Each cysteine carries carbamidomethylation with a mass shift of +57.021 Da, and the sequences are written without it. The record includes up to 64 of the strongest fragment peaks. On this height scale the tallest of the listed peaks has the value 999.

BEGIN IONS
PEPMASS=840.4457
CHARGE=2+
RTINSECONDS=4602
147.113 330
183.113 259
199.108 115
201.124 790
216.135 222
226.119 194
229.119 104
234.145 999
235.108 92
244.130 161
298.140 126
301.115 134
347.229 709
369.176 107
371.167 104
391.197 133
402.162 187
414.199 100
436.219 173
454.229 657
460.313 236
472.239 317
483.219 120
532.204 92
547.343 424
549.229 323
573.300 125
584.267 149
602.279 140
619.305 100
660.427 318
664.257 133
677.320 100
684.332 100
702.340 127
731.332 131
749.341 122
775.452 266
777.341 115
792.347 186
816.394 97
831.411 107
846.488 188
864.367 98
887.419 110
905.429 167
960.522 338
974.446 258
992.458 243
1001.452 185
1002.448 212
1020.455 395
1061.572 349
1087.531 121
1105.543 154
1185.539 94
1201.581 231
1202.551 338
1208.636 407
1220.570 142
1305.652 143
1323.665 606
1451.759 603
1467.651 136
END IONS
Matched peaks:
| m/z | ion |
|---|---|
| 147.113 | y1 |
| 201.124 | a2 |
| 216.135 | y2-H2O |
| 229.119 | b2 |
| 234.145 | y2 |
| 244.130 | internal KD |
| 301.115 | internal NAD |
| 347.229 | y3 |
| 391.197 | internal KDF |
| 402.162 | internal TNAD |
| 414.199 | internal NADL |
| 454.229 | b4-H2O |
| 460.313 | y4 |
| 472.239 | b4 |
| 547.343 | y5 |
| 602.279 | b5-NH3 |
| 619.305 | b5 |
| 660.427 | y6 |
| 702.340 | b6-H2O |
| 775.452 | y7 |
| 816.394 | b7-H2O |
| 846.488 | y8 |
| 887.419 | b8-H2O |
| 905.429 | b8 |
| 960.522 | y9 |
| 992.458 | a9 |
| 1002.448 | b9-H2O |
| 1020.455 | b9 |
| 1061.572 | y10 |
| 1202.551 | b11-H2O |
| 1208.636 | y11 |
| 1220.570 | b11 |
| 1305.652 | y12-H2O |
| 1323.665 | y12 |
| 1451.759 | y13 |
Best match: EVKDFTNADLSILSK
Assignment confidence: 0.99
Next best: none close
Mass error: -0.5 ppm
Matched intensity: 72%
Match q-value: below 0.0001
Order not shown by the fragments: E1-V2

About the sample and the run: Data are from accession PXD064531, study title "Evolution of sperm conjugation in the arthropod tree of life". Experimental condition: organism: Cuerna striata; material: spermatostyles (pooled from several males); extract: SDS-PAGE gel slice, in-gel tryptic digest; fraction: gel slice 3. For digestion, trypsin was used. Recorded on Orbitrap Fusion Lumos.